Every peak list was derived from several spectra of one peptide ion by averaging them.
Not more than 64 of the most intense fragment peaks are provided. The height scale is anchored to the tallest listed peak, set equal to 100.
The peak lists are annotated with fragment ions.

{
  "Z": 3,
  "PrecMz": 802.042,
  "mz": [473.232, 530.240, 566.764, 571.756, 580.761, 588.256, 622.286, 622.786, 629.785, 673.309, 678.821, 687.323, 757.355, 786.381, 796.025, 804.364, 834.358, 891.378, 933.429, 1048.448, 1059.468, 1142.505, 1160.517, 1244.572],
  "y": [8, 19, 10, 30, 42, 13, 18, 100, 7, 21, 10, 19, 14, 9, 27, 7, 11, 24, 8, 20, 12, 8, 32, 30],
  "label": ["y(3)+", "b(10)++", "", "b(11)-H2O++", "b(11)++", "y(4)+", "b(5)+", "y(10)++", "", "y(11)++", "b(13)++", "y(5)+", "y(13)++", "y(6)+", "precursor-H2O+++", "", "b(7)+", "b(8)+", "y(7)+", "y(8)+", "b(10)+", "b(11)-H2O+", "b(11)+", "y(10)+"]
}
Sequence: LNEHQPN(deam)GPATPVDM(ox)VVDYYK, probability 98%
PTMs: deamidation on N7 and oxidation on M15; Chemical formula: C106H158N26O36S; Calculated monoisotopic mass: 2403.1053 Da; Cleavages seen: 11 of 20; Protein: Polyamine oxidase 1 (MPAO1, O64411); Location: 174-194; Taxon: Zea mays

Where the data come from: The biological source of the sample is Zea mays. MS/MS fragmentation: CID.